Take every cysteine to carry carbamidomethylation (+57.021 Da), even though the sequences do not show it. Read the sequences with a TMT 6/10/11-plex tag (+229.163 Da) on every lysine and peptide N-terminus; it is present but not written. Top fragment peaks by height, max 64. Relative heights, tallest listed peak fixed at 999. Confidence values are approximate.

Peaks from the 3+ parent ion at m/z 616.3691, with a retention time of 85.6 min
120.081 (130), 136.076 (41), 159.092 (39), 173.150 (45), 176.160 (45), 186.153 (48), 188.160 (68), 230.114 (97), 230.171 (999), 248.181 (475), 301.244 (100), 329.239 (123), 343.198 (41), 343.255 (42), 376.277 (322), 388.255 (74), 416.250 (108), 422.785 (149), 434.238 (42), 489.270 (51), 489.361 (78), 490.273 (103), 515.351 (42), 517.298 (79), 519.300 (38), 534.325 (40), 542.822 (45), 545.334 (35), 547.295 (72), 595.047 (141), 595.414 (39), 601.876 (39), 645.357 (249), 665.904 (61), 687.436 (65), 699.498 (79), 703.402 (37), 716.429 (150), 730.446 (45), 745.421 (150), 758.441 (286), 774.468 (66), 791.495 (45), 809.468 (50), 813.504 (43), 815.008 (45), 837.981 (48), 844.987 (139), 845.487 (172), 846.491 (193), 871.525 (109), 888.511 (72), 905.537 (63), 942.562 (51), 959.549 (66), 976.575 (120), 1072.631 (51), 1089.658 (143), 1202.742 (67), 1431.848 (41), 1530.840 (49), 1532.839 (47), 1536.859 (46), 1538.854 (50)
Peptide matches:
1. WTQLLANSATRK | 0.99
Modifications: only the fixed ones
Elemental formula: C77[13C]8H141N21[15N]2O22
Monoisotopic mass: 1846.0831 Da
Precursor error: +1.3 ppm
Bonds covered: 8 of 11
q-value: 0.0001
Explained peaks: 159.092 is immonium W, 230.171 is tag ion, 343.198 is int(TQL), 376.277 is y1, 388.255 is a1, 416.250 is b1, 515.351 is y2-17, 517.298 is b2, 545.334 is y8^2+, 601.876 is y9^2+, 645.357 is b3, 665.904 is y10^2+, 687.436 is y4-17, 716.429 is y11^2+, 730.446 is a4, 758.441 is b4, 774.468 is y5-17, 791.495 is y5, 871.525 is b5, 888.511 is y6-17, 905.537 is y6, 942.562 is b6, 959.549 is y7-17, 976.575 is y7, 1072.631 is y8-17, 1089.658 is y8, 1202.742 is y9, 1431.848 is y11

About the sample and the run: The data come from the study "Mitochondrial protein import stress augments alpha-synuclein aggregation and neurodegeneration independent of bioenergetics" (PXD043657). The sample derives from Mus musculus. Sample conditions: material: spinal cord, Triton X-100 insoluble fraction; extract: 0.5% Triton X-100 insoluble fraction. Digested with trypsin. MS/MS acquired on Orbitrap Fusion Lumos.